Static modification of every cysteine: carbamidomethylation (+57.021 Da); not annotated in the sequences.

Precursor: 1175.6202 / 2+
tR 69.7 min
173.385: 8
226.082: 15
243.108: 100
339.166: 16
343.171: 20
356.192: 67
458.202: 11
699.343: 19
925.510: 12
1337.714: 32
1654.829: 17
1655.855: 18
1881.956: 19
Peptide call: NQILNLTTDNANILLQIDN[Ammonia-loss]AR
Assignment confidence: 40%
Ions assigned: 243.108 b2 | 356.192 b3 | 1337.714 y12 | 343.171 y3 | 699.343 y6 | 1881.956 y17 | 1654.829 y15 | 339.166 b3-NH3 | 226.082 b2-NH3 | 925.510 y8 | 458.202 y4

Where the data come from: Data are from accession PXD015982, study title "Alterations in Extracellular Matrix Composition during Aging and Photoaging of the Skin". Sample source (organism): Homo sapiens. Sample details: material: skin, hip. Digested with trypsin. MS instrument: LTQ Orbitrap Velos.